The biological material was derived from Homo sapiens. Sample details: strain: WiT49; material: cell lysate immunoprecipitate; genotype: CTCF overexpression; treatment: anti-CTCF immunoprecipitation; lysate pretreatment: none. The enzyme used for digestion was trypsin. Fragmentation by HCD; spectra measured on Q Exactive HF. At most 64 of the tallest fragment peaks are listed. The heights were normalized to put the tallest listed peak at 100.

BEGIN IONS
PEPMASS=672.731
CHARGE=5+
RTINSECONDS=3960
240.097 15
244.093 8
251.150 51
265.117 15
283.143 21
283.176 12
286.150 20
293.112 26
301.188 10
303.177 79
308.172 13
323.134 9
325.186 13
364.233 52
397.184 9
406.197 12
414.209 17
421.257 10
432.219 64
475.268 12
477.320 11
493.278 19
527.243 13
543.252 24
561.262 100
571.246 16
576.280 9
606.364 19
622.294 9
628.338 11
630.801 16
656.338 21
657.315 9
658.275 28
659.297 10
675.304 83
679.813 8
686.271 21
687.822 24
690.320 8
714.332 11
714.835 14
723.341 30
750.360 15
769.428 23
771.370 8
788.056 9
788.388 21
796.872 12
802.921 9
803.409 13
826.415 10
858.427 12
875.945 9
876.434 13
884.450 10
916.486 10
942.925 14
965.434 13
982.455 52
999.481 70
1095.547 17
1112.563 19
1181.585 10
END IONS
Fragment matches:
| m/z | ion |
|---|---|
| 303.177 | y2 |
| 432.219 | y3 |
| 561.262 | y4 |
| 675.304 | y5 |
| 788.388 | y6 |
| 999.481 | y8 |
| 1112.563 | y9 |
| 802.921 | y13^2 |
| 884.450 | y14^2 |
| 576.280 | b5 |
| 690.320 | b6 |
| 630.801 | b10^2 |
| 687.822 | b11^2 |
| 723.341 | b12^2 |
| 796.872 | b13^2 |
| 942.925 | b15^2 |
| 286.150 | y2-NH3 |
| 414.209 | y3-H2O |
| 543.252 | y4-H2O |
| 658.275 | y5-NH3 |
| 982.455 | y8-NH3 |
| 1095.547 | y9-NH3 |
| 875.945 | y14-NH3^2 |
| 622.294 | b10-NH3^2 |
| 714.332 | b12-H2O^2 |
| 244.093 | int. NE |
| 251.150 | int. LH |
| 265.117 | int. YE-CO |
| 293.112 | int. YE |
| 325.186 | int. LPN |
| 364.233 | int. ILH |
| 406.197 | int. YEI |
| 477.320 | int. ILHL |
| 493.278 | int. EILH |
| 714.835 | b12-H2O^2 iso1 |
Top candidate: ADNKFNK(cam)EQQNAFYEILHLPNLNEEQR
Certainty: 30%
Alternative assignments: (cam)-ADNKFNKEQQNAFYEILHLPNLNEEQR - 25%; ADNKFNKE(cam)QQNAFYEILHLPNLNEEQR - 15%; other - 30%
Neutral mass: 3358.619 Da